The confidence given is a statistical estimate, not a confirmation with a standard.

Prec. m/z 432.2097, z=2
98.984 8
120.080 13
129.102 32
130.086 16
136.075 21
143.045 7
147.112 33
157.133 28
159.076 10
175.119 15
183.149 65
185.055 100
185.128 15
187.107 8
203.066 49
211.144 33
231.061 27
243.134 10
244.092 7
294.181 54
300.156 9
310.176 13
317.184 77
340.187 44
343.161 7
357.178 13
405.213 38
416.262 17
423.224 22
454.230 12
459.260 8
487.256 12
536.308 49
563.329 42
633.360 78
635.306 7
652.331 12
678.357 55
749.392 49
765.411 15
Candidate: DDPLEFK
ID confidence: very high, 99%
Not ruled out: none
Chemical formula: C39H58N8O14
Calculated monoisotopic mass: 862.4072 Da
Error: -2.8 ppm
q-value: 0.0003
Protein: Integrin alpha-V (ITGAV, P06756)
Location: 113-119
Species: Homo sapiens
Precursor neutral mass: 862.405 Da
Fragment annotation:
y1 +K 147.112
y2 +F 294.181
y3 +E 423.224
y4 +L 536.308
y5 +P 633.360
y5(2+) 317.184
b2 +DD 231.061
y1-H2O 129.102
y1-NH3 130.086
y3-H2O 405.213
a2 203.066
internal PL-CO 183.149
internal PL 211.144
internal LE 243.134
internal PLE 340.187
internal PLEF 487.256
imm(F) 120.080

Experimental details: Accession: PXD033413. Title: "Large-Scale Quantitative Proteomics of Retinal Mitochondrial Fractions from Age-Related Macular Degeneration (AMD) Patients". Organism(s): Homo sapiens. Protease: trypsin. The spectra were recorded on Orbitrap Fusion Lumos.